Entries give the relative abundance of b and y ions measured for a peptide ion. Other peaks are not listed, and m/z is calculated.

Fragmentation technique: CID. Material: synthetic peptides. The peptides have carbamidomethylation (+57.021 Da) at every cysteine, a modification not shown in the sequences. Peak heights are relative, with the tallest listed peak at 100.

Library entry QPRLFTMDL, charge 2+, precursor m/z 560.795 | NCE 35
(226.119;1) [b2]
(247.129;83) [y2]
(248.156;8) [b4^2+]
(372.214;2) [b6^2+]
(378.169;22) [y3]
(382.220;4) [b3]
(448.239;5) [y7^2+]
(479.217;32) [y4]
(495.247;100) [b8^2+]
(495.304;100) [b4]
(626.285;34) [y5]
(642.372;9) [b5]
(739.370;3) [y6]
(743.420;7) [b6]
(874.460;22) [b7]
(895.471;1) [y7]
(989.487;8) [b8]
(992.523;1) [y8]

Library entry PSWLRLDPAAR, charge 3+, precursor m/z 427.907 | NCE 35
(159.100;4) [y3^2+]
(175.119;2) [y1]
(185.092;11) [b2]
(207.627;4) [y4^2+]
(246.156;1) [y2]
(265.140;1) [y5^2+]
(317.193;2) [y3]
(320.682;5) [b5^2+]
(371.171;2) [b3]
(377.224;2) [b6^2+]
(399.733;7) [y7^2+]
(414.246;100) [y4]
(434.737;39) [b7^2+]
(456.275;24) [y8^2+]
(483.264;1) [b8^2+]
(484.255;1) [b4]
(518.782;1) [b9^2+]
(529.273;2) [y5]
(549.314;71) [y9^2+]
(554.301;2) [b10^2+]
(592.830;78) [y10^2+]
(640.357;1) [b5]
(642.357;2) [y6]
(753.441;2) [b6]
(798.458;1) [y7]
(868.468;2) [b7]
(1036.557;1) [b9]

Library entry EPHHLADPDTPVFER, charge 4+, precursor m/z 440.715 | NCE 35
(167.745;1) [b4^3+]
(175.119;3) [y1]
(226.119;11) [y3^2+]
(227.103;2) [b2]
(229.119;1) [b6^3+]
(251.114;1) [b4^2+]
(275.653;1) [y4^2+]
(304.162;6) [y2]
(324.179;100) [y5^2+]
(338.154;1) [b9^3+]
(343.174;3) [b6^2+]
(364.162;1) [b3]
(371.837;2) [b10^3+]
(374.703;5) [y6^2+]
(400.688;3) [b7^2+]
(404.188;23) [b11^3+]
(432.217;16) [y7^2+]
(449.214;2) [b8^2+]
(451.230;73) [y3]
(466.233;1) [y12^3+]
(486.233;2) [b13^3+]
(506.728;10) [b9^2+]
(511.920;2) [y13^3+]
(529.248;1) [b14^3+]
(538.256;1) [y9^2+]
(550.298;13) [y4]
(557.252;55) [b10^2+]
(573.775;1) [y10^2+]
(605.778;21) [b11^2+]
(614.305;1) [b5]
(630.317;1) [y11^2+]
(647.351;15) [y5]
(655.312;5) [b12^2+]
(685.342;1) [b6]
(698.846;1) [y12^2+]
(728.846;1) [b13^2+]
(748.399;1) [y6]
(767.376;1) [y13^2+]
(800.369;1) [b7]
(960.479;1) [y8]

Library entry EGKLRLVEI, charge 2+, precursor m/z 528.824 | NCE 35
(187.071;1) [b2]
(261.145;19) [y2]
(315.166;3) [b3]
(315.203;3) [y5^2+]
(349.221;1) [b6^2+]
(360.213;4) [y3]
(428.250;7) [b4]
(435.792;27) [y7^2+]
(463.277;100) [b8^2+]
(464.303;54) [y8^2+]
(473.297;10) [y4]
(584.352;5) [b5]
(629.398;24) [y5]
(697.436;7) [b6]
(742.482;30) [y6]
(796.504;48) [b7]
(870.577;1) [y7]
(925.547;11) [b8]
(927.599;1) [y8]

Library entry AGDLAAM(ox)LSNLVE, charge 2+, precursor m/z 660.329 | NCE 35
(244.093;1) [b3]
(247.129;12) [y2]
(357.177;2) [b4]
(360.213;3) [y3]
(428.214;8) [b5]
(474.256;6) [y4]
(499.251;10) [b6]
(561.288;15) [y5]
(646.286;18) [b7]
(674.372;12) [y6]
(759.371;20) [b8]
(821.407;9) [y7]
(846.403;12) [b9]
(892.444;8) [y8]
(960.445;25) [b10]
(963.482;4) [y9]
(1073.530;100) [b11]
(1076.566;3) [y10]
(1172.598;49) [b12]
(1191.593;1) [y11]
(1248.614;1) [y12]

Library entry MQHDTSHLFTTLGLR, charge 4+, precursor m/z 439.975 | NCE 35
(144.605;1) [y2^2+]
(173.116;2) [y3^2+]
(175.119;3) [y1]
(199.086;2) [b3^2+]
(229.658;14) [y4^2+]
(256.600;1) [b4^2+]
(260.106;1) [b2]
(280.182;2) [y5^2+]
(288.203;7) [y2]
(307.124;1) [b5^2+]
(330.706;1) [y6^2+]
(345.224;100) [y3]
(350.640;1) [b6^2+]
(353.210;1) [y9^3+]
(366.499;4) [b9^3+]
(382.221;1) [y10^3+]
(397.165;2) [b3]
(400.182;7) [b10^3+]
(404.240;7) [y7^2+]
(419.169;23) [b7^2+]
(433.864;4) [b11^3+]
(454.245;1) [y12^3+]
(458.309;26) [y4]
(471.559;1) [b12^3+]
(475.711;5) [b8^2+]
(490.566;5) [b13^3+]
(499.932;1) [y13^3+]
(512.192;1) [b4]
(528.261;1) [b14^3+]
(529.311;4) [y9^2+]
(542.618;3) [y14^3+]
(549.245;5) [b9^2+]
(559.356;4) [y5]
(572.827;1) [y10^2+]
(599.769;14) [b10^2+]
(613.240;1) [b5]
(650.293;81) [b11^2+]
(660.404;2) [y6]
(700.272;1) [b6]
(706.835;6) [b12^2+]
(735.346;1) [b13^2+]
(749.394;1) [y13^2+]
(807.472;1) [y7]
(837.331;1) [b7]
(950.415;1) [b8]
(1097.483;1) [b9]